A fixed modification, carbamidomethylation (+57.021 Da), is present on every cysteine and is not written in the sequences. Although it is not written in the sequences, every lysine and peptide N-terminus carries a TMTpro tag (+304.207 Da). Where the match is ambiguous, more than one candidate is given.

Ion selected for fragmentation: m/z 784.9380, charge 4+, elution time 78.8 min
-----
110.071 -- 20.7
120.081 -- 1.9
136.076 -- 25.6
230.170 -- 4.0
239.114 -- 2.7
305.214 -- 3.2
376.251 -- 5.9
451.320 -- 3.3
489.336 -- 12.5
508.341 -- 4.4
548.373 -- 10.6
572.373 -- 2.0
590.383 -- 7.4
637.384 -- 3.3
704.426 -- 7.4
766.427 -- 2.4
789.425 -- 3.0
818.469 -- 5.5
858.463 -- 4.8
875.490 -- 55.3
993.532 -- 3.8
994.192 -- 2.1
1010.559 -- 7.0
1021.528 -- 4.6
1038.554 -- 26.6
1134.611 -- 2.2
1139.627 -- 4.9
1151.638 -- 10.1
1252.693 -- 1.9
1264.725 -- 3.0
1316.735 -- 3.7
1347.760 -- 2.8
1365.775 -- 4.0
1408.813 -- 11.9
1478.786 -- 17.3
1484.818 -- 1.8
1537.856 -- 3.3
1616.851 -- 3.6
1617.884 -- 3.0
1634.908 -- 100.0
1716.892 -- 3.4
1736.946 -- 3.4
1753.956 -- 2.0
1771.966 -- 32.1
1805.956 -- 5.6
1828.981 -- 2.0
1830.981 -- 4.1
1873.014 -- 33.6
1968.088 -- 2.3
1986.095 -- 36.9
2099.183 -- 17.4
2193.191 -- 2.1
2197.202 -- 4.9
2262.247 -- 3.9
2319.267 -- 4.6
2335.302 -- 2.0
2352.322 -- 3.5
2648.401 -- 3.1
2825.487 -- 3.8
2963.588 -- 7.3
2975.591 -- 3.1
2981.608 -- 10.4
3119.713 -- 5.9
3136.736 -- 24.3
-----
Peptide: AITNNGYILTHPELRPLYEEGK
Confidence: confident
Could also be: n/a
Mods: only the fixed ones | Calculated monoisotopic mass: 3135.7214 Da | Share of listed intensity explained: 82% | Cleavages seen: 18 of 21 | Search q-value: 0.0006 | From protein: Voltage-dependent calcium channel subunit alpha-2/delta-3 (Cacna2d3, Q8CFG5) | Protein positions: 520-541 | Taxon: Rattus norvegicus | Peptide ends: one end was not made by the enzyme | Residues whose order the peaks leave open: L14-R15, P16-Y18
Assignments:
-----
110.071 -- 20.7 = imm. H
120.081 -- 1.9 = ?
136.076 -- 25.6 = imm. Y
230.170 -- 4.0 = ?
239.114 -- 2.7 = int TH
305.214 -- 3.2 = intact tag
376.251 -- 5.9 = b1+
451.320 -- 3.3 = y1+
489.336 -- 12.5 = b2+
508.341 -- 4.4 = y2+
548.373 -- 10.6 = ?
572.373 -- 2.0 = b3-H2O+
590.383 -- 7.4 = b3+
637.384 -- 3.3 = y3+
704.426 -- 7.4 = b4+
766.427 -- 2.4 = y4+
789.425 -- 3.0 = ?
818.469 -- 5.5 = b5+
858.463 -- 4.8 = b6-NH3+
875.490 -- 55.3 = b6+
993.532 -- 3.8 = ?
994.192 -- 2.1 = ?
1010.559 -- 7.0 = a7+
1021.528 -- 4.6 = b7-NH3+
1038.554 -- 26.6 = b7+
1134.611 -- 2.2 = b8-NH3+
1139.627 -- 4.9 = y7+
1151.638 -- 10.1 = b8+
1252.693 -- 1.9 = ?
1264.725 -- 3.0 = b9+
1316.735 -- 3.7 = ?
1347.760 -- 2.8 = b10-H2O+
1365.775 -- 4.0 = b10+
1408.813 -- 11.9 = y9+
1478.786 -- 17.3 = ?
1484.818 -- 1.8 = b11-H2O+
1537.856 -- 3.3 = y10+
1616.851 -- 3.6 = ?
1617.884 -- 3.0 = y11-NH3+
1634.908 -- 100.0 = y11+
1716.892 -- 3.4 = ?
1736.946 -- 3.4 = ?
1753.956 -- 2.0 = y12-H2O+
1771.966 -- 32.1 = y12+
1805.956 -- 5.6 = ?
1828.981 -- 2.0 = ?
1830.981 -- 4.1 = ?
1873.014 -- 33.6 = y13+
1968.088 -- 2.3 = y14-H2O+
1986.095 -- 36.9 = y14+
2099.183 -- 17.4 = y15+
2193.191 -- 2.1 = ?
2197.202 -- 4.9 = ?
2262.247 -- 3.9 = y16+
2319.267 -- 4.6 = y17+
2335.302 -- 2.0 = ?
2352.322 -- 3.5 = ?
2648.401 -- 3.1 = y20+
2825.487 -- 3.8 = ?
2963.588 -- 7.3 = ?
2975.591 -- 3.1 = ?
2981.608 -- 10.4 = ?
3119.713 -- 5.9 = ?
3136.736 -- 24.3 = parent+
-----

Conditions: organism=Rattus norvegicus. Sample details: material: hippocampus; time: young adult (8 weeks old at start); tmt mix: ethanol gavage and water gavage rats; fraction: 6. Protein cleavage by trypsin. The instrument used was Q Exactive HF.